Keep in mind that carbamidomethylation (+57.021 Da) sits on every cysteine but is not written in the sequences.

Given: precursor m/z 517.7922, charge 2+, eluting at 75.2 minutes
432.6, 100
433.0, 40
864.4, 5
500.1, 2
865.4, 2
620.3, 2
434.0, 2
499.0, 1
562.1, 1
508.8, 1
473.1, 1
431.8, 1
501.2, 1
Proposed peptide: GIPFFINAR - 0.90
Elemental formula: C50H75N13O11
Calculated mass: 1033.5709 Da
Error: -1.0 ppm
Bonds covered: 1 of 8
Order not shown by the fragments: G1-I2, P3-R9
Explained peaks: {"y7^2+": 432.6, "y7": 864.4, "y7 iso1": 865.4}

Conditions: Source organism: Rhizobium cf. leguminosarum. Conditions of this sample: material: whole cell lysate; treatment: sulfoquinovose. Peptides were produced with trypsin as the protease. The mass spectrometer used was LTQ Orbitrap Elite, with CID as the fragmentation method. Fragments were measured at unit resolution, so match them within 0.5 m/z.